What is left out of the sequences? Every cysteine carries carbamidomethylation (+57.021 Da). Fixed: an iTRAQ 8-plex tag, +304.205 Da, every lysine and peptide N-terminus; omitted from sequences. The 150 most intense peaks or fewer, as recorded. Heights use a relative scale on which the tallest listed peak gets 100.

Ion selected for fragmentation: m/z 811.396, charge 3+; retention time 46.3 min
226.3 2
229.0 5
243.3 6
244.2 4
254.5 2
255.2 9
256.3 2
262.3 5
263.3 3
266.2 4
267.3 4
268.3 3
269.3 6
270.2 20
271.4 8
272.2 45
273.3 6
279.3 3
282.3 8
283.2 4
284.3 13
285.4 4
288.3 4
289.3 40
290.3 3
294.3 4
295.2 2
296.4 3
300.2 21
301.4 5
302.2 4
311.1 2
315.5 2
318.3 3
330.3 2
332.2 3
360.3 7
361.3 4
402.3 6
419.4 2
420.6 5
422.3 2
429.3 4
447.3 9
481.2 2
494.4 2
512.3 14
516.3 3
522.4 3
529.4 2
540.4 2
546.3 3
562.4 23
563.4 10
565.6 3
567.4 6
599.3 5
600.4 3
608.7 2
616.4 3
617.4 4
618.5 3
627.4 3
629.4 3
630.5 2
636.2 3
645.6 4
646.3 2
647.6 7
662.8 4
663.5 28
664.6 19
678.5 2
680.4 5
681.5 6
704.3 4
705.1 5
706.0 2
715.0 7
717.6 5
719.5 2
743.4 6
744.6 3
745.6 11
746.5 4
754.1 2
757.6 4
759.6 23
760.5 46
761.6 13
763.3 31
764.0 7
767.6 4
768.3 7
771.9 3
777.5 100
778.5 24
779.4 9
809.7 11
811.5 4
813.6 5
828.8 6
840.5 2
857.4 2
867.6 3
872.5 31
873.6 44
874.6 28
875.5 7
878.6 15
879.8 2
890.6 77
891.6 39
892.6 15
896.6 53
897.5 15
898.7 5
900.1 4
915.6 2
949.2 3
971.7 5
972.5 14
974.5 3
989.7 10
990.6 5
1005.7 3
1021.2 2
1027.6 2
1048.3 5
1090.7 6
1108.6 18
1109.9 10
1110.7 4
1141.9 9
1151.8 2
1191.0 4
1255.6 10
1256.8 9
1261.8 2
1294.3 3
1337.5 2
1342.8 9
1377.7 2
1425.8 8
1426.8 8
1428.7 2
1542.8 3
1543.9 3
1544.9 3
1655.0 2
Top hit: DM[+15.9949]LESPDFSTVLNTCLNR, 99%
PTMs: oxidation on M2 | Chemical formula: C95[13C]7H166N27[15N]O36S2 | Share of listed intensity explained: 52% | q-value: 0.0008 | Source protein: Peroxisomal biogenesis factor 3 (Pex3, Q9JJK4) | Location: 268-285 | Measured neutral mass: 2431.166 Da | Residues the ladder does not order: D1-M2, E4-S5, P6-D7, N17-R18
Peak labels: 777.5 -> y(6), 890.6 -> y(7), 896.6 -> b(5), 873.6 -> y(7)-17, 289.3 -> y(2), 891.6 -> y(7) M+1, 763.3 -> b(11)-18^2, 872.5 -> y(7)-18, 874.6 -> y(7)-17 M+1, 663.5 -> y(5), 778.5 -> y(6) M+1, 562.4 -> y(4), 759.6 -> y(6)-18, 1108.6 -> b(7), 897.5 -> b(5) M+1, 878.6 -> b(5)-18, 284.3 -> b(2)^2, 1255.6 -> b(8), 989.7 -> y(8), 563.4 -> y(4) M+1, 1342.8 -> b(9), 1256.8 -> b(8) M+1, 1426.8 -> b(10)-18 M+1, 1425.8 -> b(10)-18, 402.3 -> y(3), 567.4 -> b(2), 680.4 -> b(3), 971.7 -> y(8)-18, 990.6 -> y(8) M+1, 1542.8 -> b(11), 1543.9 -> b(11) M+1

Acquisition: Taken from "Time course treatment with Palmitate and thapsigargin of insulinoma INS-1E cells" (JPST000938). Organism of origin: Rattus rattus. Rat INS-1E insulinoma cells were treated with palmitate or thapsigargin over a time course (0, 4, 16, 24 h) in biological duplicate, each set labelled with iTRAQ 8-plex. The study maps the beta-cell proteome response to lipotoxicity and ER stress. Sample details: material: INS-1E insulinoma cells; strain: INS-1E. Digest: trypsin. Instrument: LTQ Orbitrap Velos (fragmentation by CID). Low-resolution MS/MS; allow 0.5 m/z on fragment masses.